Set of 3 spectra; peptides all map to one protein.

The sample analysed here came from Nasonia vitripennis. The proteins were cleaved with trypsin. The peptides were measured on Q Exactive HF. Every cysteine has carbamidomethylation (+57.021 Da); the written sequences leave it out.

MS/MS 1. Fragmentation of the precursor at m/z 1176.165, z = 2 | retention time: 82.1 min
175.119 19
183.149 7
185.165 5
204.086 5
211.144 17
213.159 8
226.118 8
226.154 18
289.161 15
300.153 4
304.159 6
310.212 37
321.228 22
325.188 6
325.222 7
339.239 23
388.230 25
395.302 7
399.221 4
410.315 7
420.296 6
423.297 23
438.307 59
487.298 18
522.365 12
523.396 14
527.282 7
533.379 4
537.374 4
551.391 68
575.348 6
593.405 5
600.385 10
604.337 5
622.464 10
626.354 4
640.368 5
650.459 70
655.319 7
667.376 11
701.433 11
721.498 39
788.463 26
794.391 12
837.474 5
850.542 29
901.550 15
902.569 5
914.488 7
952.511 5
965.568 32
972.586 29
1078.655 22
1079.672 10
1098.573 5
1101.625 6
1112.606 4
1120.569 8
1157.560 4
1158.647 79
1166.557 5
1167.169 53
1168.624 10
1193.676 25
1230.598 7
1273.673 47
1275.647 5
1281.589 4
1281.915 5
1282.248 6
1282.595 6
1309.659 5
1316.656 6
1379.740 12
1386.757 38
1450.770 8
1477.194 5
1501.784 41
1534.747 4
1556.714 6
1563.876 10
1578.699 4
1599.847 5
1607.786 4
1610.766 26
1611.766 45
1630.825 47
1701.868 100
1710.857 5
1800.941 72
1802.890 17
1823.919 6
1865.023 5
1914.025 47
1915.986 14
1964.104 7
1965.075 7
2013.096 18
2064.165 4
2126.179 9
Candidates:
1) KPLVIVAEDIDGEALSTLVVNR | almost certain
Fragment annotation: 175.12: y1, 183.15: PL-CO internal, 185.17: LV-CO internal, 211.14: PL internal, 213.16: LV internal, 226.15: b2, 289.16: y2, 310.21: PLV internal, 321.23: b3-H2O, 339.24: b3, 388.23: y3, 410.32: a4, 420.30: b4-H2O, 423.30: PLVI internal, 438.31: b4, 487.30: y4, 522.37: PLVIV internal, 523.40: a5, 533.38: b5-H2O, 551.39: b5, 593.41: PLVIVA internal, 600.39: y5, 622.46: a6, 650.46: b6, 701.43: y6, 721.50: b7, 788.46: y7, 850.54: b8, 901.55: y8, 965.57: b9, 972.59: y9, 1078.66: b10, 1101.63: y10, 1158.65: y11, 1167.17: precursor-H2O^2, 1193.68: b11, 1273.67: y12, 1379.74: b13, 1386.76: y13, 1450.77: b14, 1501.78: y14, 1563.88: b15, 1630.83: y15, 1701.87: y16, 1800.94: y17, 1865.02: b18, 1914.03: y18, 1964.10: b19, 2013.10: y19, 2126.18: y20
Probably mixed in: LADQVLVPLNTYQSQFPEMR, charge 2, m/z 1175.10; its peaks: 300.15: b3, 527.28: b5, 640.37: b6, 1610.77: y13

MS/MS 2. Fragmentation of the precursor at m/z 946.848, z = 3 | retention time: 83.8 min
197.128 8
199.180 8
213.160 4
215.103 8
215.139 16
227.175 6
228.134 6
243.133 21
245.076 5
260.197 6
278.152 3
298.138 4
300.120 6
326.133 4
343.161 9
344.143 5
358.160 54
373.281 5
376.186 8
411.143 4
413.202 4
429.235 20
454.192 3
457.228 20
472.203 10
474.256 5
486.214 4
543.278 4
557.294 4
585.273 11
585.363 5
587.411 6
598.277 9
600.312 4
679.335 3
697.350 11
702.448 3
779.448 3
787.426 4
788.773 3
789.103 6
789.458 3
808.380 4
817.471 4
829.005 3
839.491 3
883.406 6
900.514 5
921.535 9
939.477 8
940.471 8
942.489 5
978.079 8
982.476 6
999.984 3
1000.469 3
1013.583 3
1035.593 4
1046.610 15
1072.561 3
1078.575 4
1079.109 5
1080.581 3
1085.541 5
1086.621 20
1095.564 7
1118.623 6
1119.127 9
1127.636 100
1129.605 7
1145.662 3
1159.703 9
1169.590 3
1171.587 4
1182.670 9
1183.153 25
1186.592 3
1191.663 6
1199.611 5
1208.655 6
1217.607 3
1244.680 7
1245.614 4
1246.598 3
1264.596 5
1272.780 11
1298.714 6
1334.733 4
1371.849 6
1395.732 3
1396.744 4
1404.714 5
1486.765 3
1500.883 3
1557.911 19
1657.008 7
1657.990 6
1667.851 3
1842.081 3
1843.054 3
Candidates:
1) IEDVQPSDLGQVGEVLITKDDTLLLK | almost certain
Fragment annotation: 199.18: LI-CO internal, 213.16: VL internal, 215.10: DV internal, 215.14: a2, 227.18: LI internal, 228.13: VQ internal, 243.13: b2, 245.08: ED internal, 260.20: y2, 300.12: PSD internal, 326.13: EDV-H2O internal, 343.16: DVQ internal, 344.14: EDV internal, 358.16: b3, 373.28: y3, 413.20: PSDL internal, 429.24: a4, 457.23: b4, 472.20: EDVQ internal, 587.41: y5, 702.45: y6, 779.45: y14^2, 817.47: y7, 829.01: y15^2, 921.54: y17^2, 978.08: y18^2, 1035.59: y19^2, 1046.61: y9, 1079.11: y20^2, 1118.62: y21-H2O^2, 1119.13: y21-NH3^2, 1127.64: y21^2, 1159.70: y10, 1182.67: y22-H2O^2, 1183.15: y22-NH3^2, 1191.66: y22^2, 1264.60: b12-NH3, 1272.78: y11, 1298.71: y24^2, 1371.85: y12, 1500.88: y13, 1557.91: y14, 1657.01: y15, 1842.08: y17

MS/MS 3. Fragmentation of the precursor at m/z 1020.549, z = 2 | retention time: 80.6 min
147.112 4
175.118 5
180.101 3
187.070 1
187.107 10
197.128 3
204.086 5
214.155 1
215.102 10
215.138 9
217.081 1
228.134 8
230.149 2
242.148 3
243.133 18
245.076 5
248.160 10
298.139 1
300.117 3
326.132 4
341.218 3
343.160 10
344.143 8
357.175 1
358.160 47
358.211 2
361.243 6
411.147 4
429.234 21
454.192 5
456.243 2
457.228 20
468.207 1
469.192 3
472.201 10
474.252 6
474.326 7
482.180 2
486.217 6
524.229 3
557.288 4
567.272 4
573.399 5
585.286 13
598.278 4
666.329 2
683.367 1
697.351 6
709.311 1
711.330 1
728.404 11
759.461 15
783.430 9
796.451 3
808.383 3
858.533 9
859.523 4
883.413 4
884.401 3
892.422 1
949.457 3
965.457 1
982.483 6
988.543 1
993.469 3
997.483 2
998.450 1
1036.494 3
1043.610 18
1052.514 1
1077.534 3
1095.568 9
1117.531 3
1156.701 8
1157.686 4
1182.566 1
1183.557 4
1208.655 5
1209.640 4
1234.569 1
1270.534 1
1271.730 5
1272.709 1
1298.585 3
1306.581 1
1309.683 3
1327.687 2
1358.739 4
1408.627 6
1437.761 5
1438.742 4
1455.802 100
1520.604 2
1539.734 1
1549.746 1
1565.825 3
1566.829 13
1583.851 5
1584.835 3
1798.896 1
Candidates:
1) IEDVQPSDLGQVGEVLITK | almost certain
Fragment annotation: 147.11: y1, 187.07: GE internal, 187.11: DV-CO internal, 215.10: DV internal, 215.14: a2, 217.08: ED-CO internal, 228.13: VQ internal, 230.15: y2-H2O, 243.13: b2, 245.08: ED internal, 248.16: y2, 300.12: PSD internal, 326.13: EDV-H2O internal, 343.16: DVQ internal, 344.14: EDV internal, 358.16: b3, 361.24: y3, 429.23: a4, 457.23: b4, 472.20: EDVQ internal, 474.33: y4, 557.29: a5, 567.27: b5-H2O, 573.40: y5, 585.29: b5, 598.28: PSDLGQ internal, 728.40: y14^2, 759.46: y7, 783.43: y15-H2O^2, 858.53: y8, 884.40: b8, 997.48: b9, 1036.49: b10-H2O, 1043.61: y10, 1156.70: y11, 1182.57: b11, 1271.73: y12, 1358.74: y13, 1455.80: y14, 1549.75: b15-NH3, 1565.83: y15-H2O, 1566.83: y15-NH3, 1583.85: y15

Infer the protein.
Heat shock protein 60 (100114031, A0A7M7G1E7).

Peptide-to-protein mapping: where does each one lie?
KPLVIVAEDIDGEALSTLVVNR (266-287), IEDVQPSDLGQVGEVLITK (331-349), IEDVQPSDLGQVGEVLITKDDTLLLK (331-356).

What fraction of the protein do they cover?
Covered residues: 48/572 (8%).